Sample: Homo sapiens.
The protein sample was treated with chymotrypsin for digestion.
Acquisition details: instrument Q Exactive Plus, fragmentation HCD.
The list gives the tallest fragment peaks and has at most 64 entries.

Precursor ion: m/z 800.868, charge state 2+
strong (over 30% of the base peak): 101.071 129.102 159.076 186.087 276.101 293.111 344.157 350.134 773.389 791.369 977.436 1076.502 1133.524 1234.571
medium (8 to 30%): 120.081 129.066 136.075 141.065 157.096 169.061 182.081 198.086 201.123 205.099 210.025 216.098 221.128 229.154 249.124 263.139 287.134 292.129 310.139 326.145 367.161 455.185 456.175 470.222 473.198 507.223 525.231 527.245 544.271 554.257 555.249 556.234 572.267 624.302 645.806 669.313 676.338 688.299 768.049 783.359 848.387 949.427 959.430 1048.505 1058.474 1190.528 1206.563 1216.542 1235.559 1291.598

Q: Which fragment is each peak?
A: 182.08 y1 +Y; 310.14 y2 +Q; 367.16 y3 +G; 525.23 y5 +GT; 624.30 y6 +V; 676.34 b6; 791.37 b7 +D; 848.39 b8 +G; 977.44 b9 +E; 1076.50 b10 +V; 1133.52 b11 +G; 1234.57 b12 +T; 1291.60 b13 +G; 293.11 y2-NH3; 350.13 y3-NH3; 507.22 y5-H2O; 959.43 b9-H2O; 205.10 a2; 292.13 a3; 1048.51 a10; 129.10 int(VG-CO); 141.07 int(GT-H2O); 157.10 int(VG); 159.08 int(GT); 186.09 int(GQ); 198.09 int(GTG-H2O); 201.12 int(SL); 216.10 int(GTG); 287.13 int(TGQ); 344.16 int(GTGQ); 101.07 immonium Q; 136.08 immonium Y

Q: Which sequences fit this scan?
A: TMSRSLDGEVGTGQY
Conf.: firm